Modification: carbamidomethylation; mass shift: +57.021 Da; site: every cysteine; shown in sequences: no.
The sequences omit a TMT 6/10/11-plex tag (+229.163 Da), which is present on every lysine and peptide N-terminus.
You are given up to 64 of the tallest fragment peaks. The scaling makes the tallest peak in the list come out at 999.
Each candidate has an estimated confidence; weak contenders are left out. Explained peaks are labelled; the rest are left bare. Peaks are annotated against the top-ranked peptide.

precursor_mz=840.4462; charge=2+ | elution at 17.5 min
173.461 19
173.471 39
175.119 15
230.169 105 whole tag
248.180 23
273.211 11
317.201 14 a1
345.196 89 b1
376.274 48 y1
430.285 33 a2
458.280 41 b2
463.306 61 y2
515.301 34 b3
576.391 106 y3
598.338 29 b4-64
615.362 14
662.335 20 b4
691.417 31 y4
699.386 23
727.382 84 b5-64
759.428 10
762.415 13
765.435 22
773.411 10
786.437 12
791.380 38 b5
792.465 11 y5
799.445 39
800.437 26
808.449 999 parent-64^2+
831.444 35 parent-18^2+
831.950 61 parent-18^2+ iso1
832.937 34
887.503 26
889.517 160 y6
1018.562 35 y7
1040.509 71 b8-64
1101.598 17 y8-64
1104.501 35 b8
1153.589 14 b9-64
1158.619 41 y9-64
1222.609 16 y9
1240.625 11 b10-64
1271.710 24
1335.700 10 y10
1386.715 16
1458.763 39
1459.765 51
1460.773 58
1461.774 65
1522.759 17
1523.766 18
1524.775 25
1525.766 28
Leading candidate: DLGM[Oxidation]EPTDISK (confident)
Mods: oxidation on M4
Precursor mass error: -4.5 ppm
Intensity explained: 77%
Cleavages seen: 10 of 10
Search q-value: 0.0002
Protein: NADH dehydrogenase (Ubiquinone)-like protein (CTHT_0048740, G0SB35)
Location: 320-330
Species: Chaetomium thermophilum
Measured neutral mass: 1678.878 Da
Order not shown by the fragments: none

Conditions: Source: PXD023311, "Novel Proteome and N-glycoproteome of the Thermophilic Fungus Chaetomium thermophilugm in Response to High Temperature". The sample analysed here came from Thermochaetoides thermophila. Recorded for this sample: strain: CGMCC 3.17990; material: mycelium; medium: CCM medium; time: 3 days growth; temperature: 30, 50 and 55 °C mixed in one TMT set; fraction: 9. Peptides were produced with trypsin as the protease. Fragmentation was carried out by HCD, with Q Exactive Plus as the instrument.